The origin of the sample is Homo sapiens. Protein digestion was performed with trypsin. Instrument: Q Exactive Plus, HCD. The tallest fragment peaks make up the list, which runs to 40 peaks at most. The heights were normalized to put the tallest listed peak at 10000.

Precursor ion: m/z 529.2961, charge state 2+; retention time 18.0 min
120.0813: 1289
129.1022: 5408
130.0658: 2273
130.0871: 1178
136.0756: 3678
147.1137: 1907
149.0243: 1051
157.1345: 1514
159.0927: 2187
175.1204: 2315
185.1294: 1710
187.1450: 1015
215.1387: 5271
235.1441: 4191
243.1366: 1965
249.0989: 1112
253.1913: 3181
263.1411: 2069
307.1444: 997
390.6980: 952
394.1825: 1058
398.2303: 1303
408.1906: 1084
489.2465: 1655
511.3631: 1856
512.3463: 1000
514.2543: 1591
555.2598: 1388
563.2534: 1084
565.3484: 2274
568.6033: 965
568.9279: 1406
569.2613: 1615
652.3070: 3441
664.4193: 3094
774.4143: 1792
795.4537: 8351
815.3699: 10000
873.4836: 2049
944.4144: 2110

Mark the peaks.
175.1204 y1, 565.3484 y4, 664.4193 y5, 795.4537 y6, 398.2303 y6²⁺, 263.1411 b2, 394.1825 b3, 235.1441 a2, 136.0756 immonium Y

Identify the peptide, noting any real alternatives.
YVMVVYKR
Estimated probability: 0.95
Lower-ranked matches: -

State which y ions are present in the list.
y1, y4, y5 and y6.

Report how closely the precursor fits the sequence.
m/z (calc) = 529.2968; error = -1.3 ppm.

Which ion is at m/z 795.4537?
For m/z 795.4537, the assignment is y6: the last 6 residues (MVVYKR), charge 1+.

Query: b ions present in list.
b2 and b3.